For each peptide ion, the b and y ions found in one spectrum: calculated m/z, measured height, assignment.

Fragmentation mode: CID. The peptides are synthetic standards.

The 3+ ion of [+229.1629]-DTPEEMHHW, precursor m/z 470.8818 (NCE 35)
205.0972 32 y1
305.6314 19 y4++
342.1561 19 y2
345.1971 14 b1
370.1527 16 y5++
434.6740 16 y6++
446.2448 78 b2
479.2150 8 y3
483.2003 3 y7++
533.7242 11 y8++
535.2448 22 b7++
543.2976 3 b3
603.7742 100 b8++
610.2555 19 y4
672.3402 22 b4
739.2980 27 y5
801.3828 16 b5
868.3406 3 y6
932.4233 3 b6

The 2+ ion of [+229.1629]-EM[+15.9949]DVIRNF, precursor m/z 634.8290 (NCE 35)
495.2680 33 b6++
552.2895 100 b7++
648.3828 100 y5
833.4276 17 b5

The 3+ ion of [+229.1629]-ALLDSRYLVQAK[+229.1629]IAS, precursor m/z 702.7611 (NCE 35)
301.2073 2 b1
414.2914 2 b2
443.2714 2 b6++
527.3754 2 b3
581.3451 2 b8++
630.8793 2 b9++
642.4024 43 b4
647.4290 4 y4
689.4244 1 y10++
718.4661 2 y5
730.4271 1 b11++
732.9404 100 y11++
790.4539 1 y12++
846.5247 3 y6
903.5380 4 y14++
945.5930 2 y7

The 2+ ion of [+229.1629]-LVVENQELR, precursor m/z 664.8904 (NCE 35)
273.1557 1 y4++
288.2030 60 y2
343.2543 58 b1
417.2456 3 y3
442.3227 58 b2
541.3911 54 b3
545.3042 5 y4
659.3471 20 y5
670.4337 38 b4
784.4766 18 b5
788.3897 27 y6
887.4581 66 y7
912.5352 24 b6
986.5266 86 y8
1041.5778 100 b7
1154.6619 26 b8

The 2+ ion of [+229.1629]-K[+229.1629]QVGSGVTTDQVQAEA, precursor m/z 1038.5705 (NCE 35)
587.4281 5 b1
608.3767 4 b8++
645.3203 2 y6
658.9006 3 b9++
715.4867 15 b2
716.4140 63 b10++
780.4433 59 b11++
814.5551 11 b3
829.9775 50 b12++
871.5765 6 b4
894.0068 100 b13++
929.5254 53 b14++
958.6086 6 b5
962.4425 2 y9
994.0466 99 b15++
1015.6301 4 b6
1114.6985 19 b7
1215.7461 8 b8
1262.5859 3 y13
1316.7938 6 b9
1361.6543 1 y14
1431.8208 26 b10
1559.8794 7 b11
1658.9478 16 b12

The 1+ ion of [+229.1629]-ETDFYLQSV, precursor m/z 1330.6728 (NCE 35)
460.2605 3 b2
575.2874 49 b3
722.3558 32 b4
885.4192 72 b5
998.5032 75 b6
1126.5618 100 b7
1213.5939 41 b8

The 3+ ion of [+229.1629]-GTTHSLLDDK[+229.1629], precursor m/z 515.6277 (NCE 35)
313.6766 27 b4++
357.1926 83 b5++
360.2105 3 y4++
376.2757 33 y1
388.2393 2 b2
413.7346 53 b6++
416.7525 4 y5++
460.2685 4 y6++
470.2767 58 b7++
489.2870 17 b3
491.3027 44 y2
527.7902 42 b8++
528.7980 2 y7++
579.3218 1 y8++
585.3036 24 b9++
606.3297 100 y3
626.3459 17 b4
629.8456 5 y9++
713.3780 4 b5
719.4137 65 y4
826.4620 2 b6
832.4977 13 y5
919.5298 7 y6

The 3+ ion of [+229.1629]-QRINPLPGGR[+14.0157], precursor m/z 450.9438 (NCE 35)
189.1346 5 y1
200.6188 3 y4++
257.6686 11 b2++
303.1775 3 y3
305.6872 6 y6++
314.2106 2 b3++
358.2288 4 b1
362.7086 15 y7++
371.2321 23 b4++
400.2303 100 y4
419.2507 18 y8++
476.3005 35 b6++
497.3012 10 y9++
513.3143 4 y5
514.3299 2 b2
524.8269 3 b7++
553.3376 19 b8++
581.8483 22 b9++
610.3671 28 y6
627.4139 2 b3
724.4100 27 y7
741.4569 3 b4
837.4941 4 y8
838.5096 3 b5
951.5937 3 b6

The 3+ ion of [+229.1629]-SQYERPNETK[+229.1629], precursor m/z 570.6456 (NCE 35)
188.6415 4 y1++
317.2022 15 b1
360.7081 1 y4++
376.2757 42 y1
409.2345 26 y5++
445.2608 34 b2
447.2375 70 b5++
477.3234 82 y2
487.2850 54 y6++
495.7639 3 b6++
551.8063 12 y7++
552.7854 21 b7++
606.3660 28 y3
608.3242 43 b3
617.3067 57 b8++
633.3380 25 y8++
667.8306 14 b9++
697.3673 31 y9++
720.4089 23 y4
737.3668 66 b4
817.4617 100 y5
893.4678 6 b5
973.5628 1 y6

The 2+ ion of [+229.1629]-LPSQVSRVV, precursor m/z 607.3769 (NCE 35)
230.6475 32 y4++
343.2543 39 b1
344.2110 7 y6++
436.2534 1 y8++
460.2878 3 y4
499.3032 44 b7++
527.3391 3 b3
548.8375 11 b8++
559.3562 3 y5
655.3976 13 b4
687.4148 2 y6
754.4661 11 b5
774.4468 3 y7
841.4981 4 b6
871.4996 100 y8

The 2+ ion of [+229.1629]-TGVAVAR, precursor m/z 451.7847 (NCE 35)
175.1190 65 y1
246.1561 9 y2
258.1686 1 y5++
286.6794 7 y6++
331.2179 16 b1
345.2245 8 y3
388.2393 20 b2
416.2616 23 y4
487.3078 28 b3
515.3300 10 y5
558.3448 90 b4
572.3515 36 y6
657.4133 100 b5
728.4504 71 b6

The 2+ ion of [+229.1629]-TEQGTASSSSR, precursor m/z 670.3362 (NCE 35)
262.1510 6 y2
297.6457 2 y6++
331.2179 32 b1
348.1696 2 y7++
349.1830 9 y3
376.6803 1 y8++
436.2150 12 y4
440.7096 1 y9++
460.2605 83 b2
505.2309 4 y10++
523.2471 21 y5
588.3190 54 b3
594.2842 24 y6
645.3405 27 b4
695.3318 16 y7
746.3882 40 b5
752.3533 63 y8
817.4253 63 b6
880.4119 100 y9
904.4573 55 b7
991.4894 40 b8
1009.4545 61 y10
1078.5214 18 b9
1165.5535 36 b10

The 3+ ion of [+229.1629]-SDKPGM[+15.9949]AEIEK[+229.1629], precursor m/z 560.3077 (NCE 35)
309.7048 5 y3++
374.2261 2 y4++
376.2757 46 y1
409.7447 2 y5++
431.2205 21 b6++
432.2292 2 b2
466.7391 22 b7++
483.2624 3 y6++
505.3183 84 y2
531.2604 86 b8++
587.8024 100 b9++
618.4024 56 y3
652.3237 31 b10++
714.3984 2 b5
747.4450 17 y4
818.4821 13 y5
861.4338 4 b6
932.4709 2 b7
1061.5134 2 b8